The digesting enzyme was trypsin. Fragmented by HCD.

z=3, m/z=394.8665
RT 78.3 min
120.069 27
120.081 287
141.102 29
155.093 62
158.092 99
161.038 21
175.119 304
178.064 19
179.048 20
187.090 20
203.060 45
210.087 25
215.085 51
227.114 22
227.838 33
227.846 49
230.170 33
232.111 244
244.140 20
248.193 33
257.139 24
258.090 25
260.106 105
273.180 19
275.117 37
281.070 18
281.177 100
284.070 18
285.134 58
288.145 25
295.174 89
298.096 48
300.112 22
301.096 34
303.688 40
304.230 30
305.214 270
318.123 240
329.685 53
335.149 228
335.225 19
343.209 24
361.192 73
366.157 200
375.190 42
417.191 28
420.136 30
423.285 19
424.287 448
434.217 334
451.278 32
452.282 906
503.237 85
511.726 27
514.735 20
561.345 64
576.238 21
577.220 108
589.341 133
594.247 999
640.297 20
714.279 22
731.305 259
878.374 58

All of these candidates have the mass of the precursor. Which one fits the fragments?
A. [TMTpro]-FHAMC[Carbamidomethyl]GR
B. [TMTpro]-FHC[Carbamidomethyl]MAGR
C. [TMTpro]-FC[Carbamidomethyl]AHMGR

The peptide is [TMTpro]-FHC[Carbamidomethyl]MAGR (B). Matched ions (b and y): 7 for A, 9 for B and 4 for C.

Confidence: very likely, 90%
Peak labels: 175.119 = y1, 434.217 = y4, 594.247 = y5, 731.305 = y6, 366.157 = y6²⁺, 452.282 = b1, 589.341 = b2, 295.174 = b2²⁺, 375.190 = b3²⁺, 158.092 = y1-NH3, 417.191 = y4-NH3, 577.220 = y5-NH3, 714.279 = y6-NH3, 424.287 = a1, 561.345 = a2, 260.106 = int(MAG), 298.096 = int(HC[Carbamidomethyl]), 420.136 = int(C[Carbamidomethyl]MAG), 120.081 = F immonium, 305.214 = intact tag